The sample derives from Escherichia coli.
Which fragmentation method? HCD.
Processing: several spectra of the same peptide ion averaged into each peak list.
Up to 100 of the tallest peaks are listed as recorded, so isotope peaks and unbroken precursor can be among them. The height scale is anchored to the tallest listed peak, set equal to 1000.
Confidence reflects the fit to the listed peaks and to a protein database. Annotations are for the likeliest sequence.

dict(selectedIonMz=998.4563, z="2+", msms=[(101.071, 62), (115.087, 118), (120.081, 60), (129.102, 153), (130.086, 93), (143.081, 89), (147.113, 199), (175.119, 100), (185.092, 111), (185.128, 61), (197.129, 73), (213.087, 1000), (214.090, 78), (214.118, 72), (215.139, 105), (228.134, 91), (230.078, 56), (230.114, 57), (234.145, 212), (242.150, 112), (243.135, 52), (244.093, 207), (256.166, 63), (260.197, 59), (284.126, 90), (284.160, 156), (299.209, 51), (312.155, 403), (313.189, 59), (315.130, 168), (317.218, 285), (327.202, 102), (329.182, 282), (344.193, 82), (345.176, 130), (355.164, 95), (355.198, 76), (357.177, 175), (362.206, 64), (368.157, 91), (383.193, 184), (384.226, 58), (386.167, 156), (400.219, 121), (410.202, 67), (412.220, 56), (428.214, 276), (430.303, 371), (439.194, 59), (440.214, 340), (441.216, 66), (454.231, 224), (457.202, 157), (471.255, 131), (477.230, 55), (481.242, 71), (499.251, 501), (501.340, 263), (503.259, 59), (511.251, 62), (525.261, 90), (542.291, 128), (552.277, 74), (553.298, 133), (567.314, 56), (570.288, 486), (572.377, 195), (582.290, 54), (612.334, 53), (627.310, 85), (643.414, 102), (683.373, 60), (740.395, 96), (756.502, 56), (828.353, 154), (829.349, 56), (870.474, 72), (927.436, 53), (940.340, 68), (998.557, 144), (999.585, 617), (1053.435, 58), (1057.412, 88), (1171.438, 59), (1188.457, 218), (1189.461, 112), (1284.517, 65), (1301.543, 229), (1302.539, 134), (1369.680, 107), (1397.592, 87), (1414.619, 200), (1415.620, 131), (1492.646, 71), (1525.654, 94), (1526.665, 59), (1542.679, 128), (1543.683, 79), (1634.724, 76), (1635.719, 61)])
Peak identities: 147.11 [y1 +K], 234.15 [y2 +S], 362.21 [y3 +Q], 828.35 [y7], 1057.41 [y9 +ND], 1188.46 [y10 +M], 1301.54 [y11 +L], 1414.62 [y12 +L], 1542.68 [y13 +Q], 927.44 [y16++ +PDV], 143.08 [b2 +AA], 355.16 [b4 +PD], 454.23 [b5 +V], 582.29 [b6 +Q], 1634.72 [b15], 129.10 [y1-H2O], 130.09 [y1-NH3], 344.19 [y3-H2O], 345.18 [y3-NH3], 1171.44 [y10-NH3], 1284.52 [y11-NH3], 1397.59 [y12-NH3], 1525.65 [y13-NH3], 115.09 [a2], 284.13 [int(APD)], 312.16 [int(PDV)], 383.19 [int(APDV)], 440.21 [int(PDVQ)], 553.30 [int(PDVQL)], 101.07 [immonium Q], 441.22 [int(PDVQ) iso1], 829.35 [y7 iso1], 1189.46 [y10 iso1], 1302.54 [y11 iso1], 1415.62 [y12 iso1], 1526.67 [y13-NH3 iso1], 1543.68 [y13 iso1], 1635.72 [b15 iso1]
Call: AAPDVQLLMNDSQNDQSK, carrying a sodium ion in place of a proton (+21.982 Da) at an undetermined site (confidence 99%)
From protein: D-galactose/methyl-galactoside binding periplasmic protein MglB (mglB, P0AEE5)
Location: 53-70
Taxon: Escherichia coli